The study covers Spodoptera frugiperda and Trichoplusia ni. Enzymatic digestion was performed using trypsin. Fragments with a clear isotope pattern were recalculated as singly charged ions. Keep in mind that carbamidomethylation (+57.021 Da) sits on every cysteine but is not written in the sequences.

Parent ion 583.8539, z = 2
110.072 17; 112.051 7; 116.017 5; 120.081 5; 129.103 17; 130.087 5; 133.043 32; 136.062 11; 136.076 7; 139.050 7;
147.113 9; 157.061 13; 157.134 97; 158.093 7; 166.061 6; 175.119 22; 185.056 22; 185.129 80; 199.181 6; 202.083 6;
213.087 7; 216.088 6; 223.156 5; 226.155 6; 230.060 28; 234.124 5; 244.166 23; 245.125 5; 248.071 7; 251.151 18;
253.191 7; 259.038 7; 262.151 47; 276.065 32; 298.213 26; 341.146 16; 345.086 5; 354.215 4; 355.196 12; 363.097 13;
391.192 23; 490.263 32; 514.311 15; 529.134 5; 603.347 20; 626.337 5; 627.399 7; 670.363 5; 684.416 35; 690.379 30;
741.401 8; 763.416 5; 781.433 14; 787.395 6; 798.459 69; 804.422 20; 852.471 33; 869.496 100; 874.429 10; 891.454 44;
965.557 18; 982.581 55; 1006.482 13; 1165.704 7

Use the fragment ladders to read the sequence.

For precursor m/z 583.8539 and charge 2+: neutral mass 1165.693 Da.

From a start of water plus a proton (19.018), the y ions read from the C-terminal end:
y1 147.113: +128.095 = K
y2 244.166: +97.053 = P
y4 514.311: +270.145 = possibly N + R (order not shown)
y5 627.399: +113.088 = L/I
y6 684.416: +57.017 = G
y7 798.459: +114.043 = N
y8 869.496: +71.037 = A
y9 982.581: +113.085 = L/I
MH+ minus the last y ion: 184.12 = possibly A + L/I (order not shown)

b series, reading in from the N-terminus, initial value a proton (1.007):
b2 185.129: +184.122 = possibly A + L/I (order not shown)
b3 298.213: +113.084 = L/I

Result: {184.122}LANGL{270.145}PK, incomplete where a mass is shown. Leu and Ile weigh the same, so both are written L.

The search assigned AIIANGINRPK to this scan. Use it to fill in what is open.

184.122: AI, 184.121 by calculation
270.145: NR, 270.144 by calculation
Whole peptide: calculated 1165.693 Da, measured 1165.693.

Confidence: near certain, 99%
Matched peaks:
y(1)-H2O	129.103
y(1)-NH3	130.087
y(1)	147.113
a(2)	157.134
b(2)	185.129
y(2)-H2O	226.155
y(2)	244.166
b(3)	298.213
y(4)	514.311
y(5)	627.399
y(6)	684.416
y(7)-NH3	781.433
y(7)	798.459
y(8)-NH3	852.471
y(8)	869.496
y(9)-NH3	965.557
y(9)	982.581